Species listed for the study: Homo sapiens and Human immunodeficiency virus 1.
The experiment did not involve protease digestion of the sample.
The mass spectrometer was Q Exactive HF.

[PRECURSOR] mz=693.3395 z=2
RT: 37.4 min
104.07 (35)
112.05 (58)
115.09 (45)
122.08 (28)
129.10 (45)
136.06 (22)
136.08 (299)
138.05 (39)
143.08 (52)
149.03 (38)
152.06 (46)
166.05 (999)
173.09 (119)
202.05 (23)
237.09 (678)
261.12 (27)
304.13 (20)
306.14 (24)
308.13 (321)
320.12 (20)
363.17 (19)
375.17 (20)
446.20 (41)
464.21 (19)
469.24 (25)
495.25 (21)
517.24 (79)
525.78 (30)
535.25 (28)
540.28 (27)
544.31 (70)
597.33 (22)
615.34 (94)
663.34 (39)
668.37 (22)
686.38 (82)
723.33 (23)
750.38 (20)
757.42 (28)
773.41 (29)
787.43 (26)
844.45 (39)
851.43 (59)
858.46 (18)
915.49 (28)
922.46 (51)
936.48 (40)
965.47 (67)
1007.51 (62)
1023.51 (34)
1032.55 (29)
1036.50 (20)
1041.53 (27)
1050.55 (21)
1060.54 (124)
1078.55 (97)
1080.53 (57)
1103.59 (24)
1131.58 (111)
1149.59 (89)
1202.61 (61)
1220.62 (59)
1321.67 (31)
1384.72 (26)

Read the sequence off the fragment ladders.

The precursor appears at m/z 693.3395 with charge 2+; its neutral mass is 1384.664 Da.

The y ions, taken from the C-terminus, build up from water plus a proton (19.018):
y1 166.05: +147.03 = M(+15.99)
y2 237.09: +71.04 = A
y3 308.13: +71.04 = A
y? 723.33: +415.20 = a gap that this step does not resolve
y? 851.43: +128.10 = K
y? 922.46: +71.03 = A
y? 1023.51: +101.05 = T
y? 1080.53: +57.02 = G
MH+ exceeds the last y ion by 305.14, corresponding to a gap that this step does not resolve

We read the b series from the N-terminus, starting from a proton (1.007):
b2 143.08: +142.07 = tentatively A + A
b3 306.14: +163.06 = Y
b4 363.17: +57.03 = G
b5 464.21: +101.04 = T
b6 535.25: +71.04 = A
b7 663.34: +128.09 = K
b8 750.38: +87.04 = S
b? 965.47: +215.09 = a gap, perhaps N + T, or Q + S
b? 1078.55: +113.08 = L/I
b? 1149.59: +71.04 = A
b? 1220.62: +71.03 = A
Last b ion to MH+ minus water: 147.04 = M(+15.99)

Putting the steps together: (142.07 Da)YGTAKS(215.09 Da)LAAM[+15.9949]. This is not a full sequence. Mass does not tell L from I, so L stands for either.

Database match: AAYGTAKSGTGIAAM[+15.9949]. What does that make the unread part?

Gap 142.07 -> AA (142.074)
Gap 215.09 -> GTG (215.091)
The peptide's calculated mass is 1384.666 Da.

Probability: 0.99
Annotated peaks:
  115.09 a2
  136.08 Y immonium
  143.08 b2
  166.05 y1
  173.09 y2-64
  237.09 y2
  306.14 b3
  308.13 y3
  363.17 b4
  446.20 b5-18
  464.21 b5
  517.24 b6-18
  535.25 b6
  663.34 b7
  723.33 y8
  750.38 b8
  787.43 y9-64
  851.43 y9
  858.46 y10-64
  922.46 y10
  965.47 b11
  1023.51 y11
  1050.55 a12
  1060.54 b12-18
  1078.55 b12
  1080.53 y12
  1131.58 b13-18
  1149.59 b13
  1202.61 b14-18
  1220.62 b14